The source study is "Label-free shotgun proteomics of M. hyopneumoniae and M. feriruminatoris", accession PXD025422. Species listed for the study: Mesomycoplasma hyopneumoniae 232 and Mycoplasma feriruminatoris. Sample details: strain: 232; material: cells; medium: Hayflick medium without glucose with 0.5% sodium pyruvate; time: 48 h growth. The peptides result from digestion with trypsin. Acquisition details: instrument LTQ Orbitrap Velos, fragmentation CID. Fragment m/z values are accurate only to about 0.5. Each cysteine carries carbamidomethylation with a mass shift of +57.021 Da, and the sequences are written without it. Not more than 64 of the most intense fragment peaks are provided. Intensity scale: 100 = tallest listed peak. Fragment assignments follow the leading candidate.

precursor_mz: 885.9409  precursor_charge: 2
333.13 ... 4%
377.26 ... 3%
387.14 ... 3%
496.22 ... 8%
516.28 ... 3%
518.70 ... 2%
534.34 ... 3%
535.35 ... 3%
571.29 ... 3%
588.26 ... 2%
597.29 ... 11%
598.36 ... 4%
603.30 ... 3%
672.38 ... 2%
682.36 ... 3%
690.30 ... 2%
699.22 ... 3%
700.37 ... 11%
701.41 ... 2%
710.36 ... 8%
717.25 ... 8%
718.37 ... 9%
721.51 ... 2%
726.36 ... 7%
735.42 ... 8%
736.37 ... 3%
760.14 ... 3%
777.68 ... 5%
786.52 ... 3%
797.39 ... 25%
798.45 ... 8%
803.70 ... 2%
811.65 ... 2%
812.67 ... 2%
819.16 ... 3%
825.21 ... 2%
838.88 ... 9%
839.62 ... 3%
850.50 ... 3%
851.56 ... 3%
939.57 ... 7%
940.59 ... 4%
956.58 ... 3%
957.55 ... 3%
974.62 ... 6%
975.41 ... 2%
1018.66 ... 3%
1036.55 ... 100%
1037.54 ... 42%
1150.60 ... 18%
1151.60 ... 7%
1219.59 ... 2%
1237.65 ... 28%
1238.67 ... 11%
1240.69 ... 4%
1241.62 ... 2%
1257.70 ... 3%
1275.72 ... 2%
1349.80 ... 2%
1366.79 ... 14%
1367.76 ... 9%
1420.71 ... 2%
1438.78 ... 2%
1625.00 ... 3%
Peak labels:
mz,ion
333.13,y2
377.26,a4
387.14,b4-H2O
496.22,y3
516.28,b5-H2O
534.34,b5
597.29,y4
598.36,y4 M+1
603.30,b6-H2O
710.36,y5
717.25,b7-H2O
718.37,b7-NH3
735.42,b7
736.37,b7 M+1
797.39,y6
798.45,y6 M+1
850.50,y7-H2O
939.57,y8
940.59,y8 M+1
956.58,b10-H2O
1036.55,y9
1037.54,y9 M+1
1150.60,y10
1151.60,y10 M+1
1219.59,y11-H2O
1237.65,y11
1238.67,y11 M+1
1257.70,b13-H2O
1275.72,b13
1366.79,y12
1367.76,y12 M+1
1420.71,b14-H2O
1438.78,b14
What it could be: {"FSGLESNPAASLTYWK": 0.99}
PTMs: none; Backbone bonds with an ion: 10 of 15; From protein: Solute-binding protein family 5 domain-containing protein (mhp164, Q601N8); Species: Mesomycoplasma hyopneumoniae; Residues the ladder does not order: F1-L4, W15-K16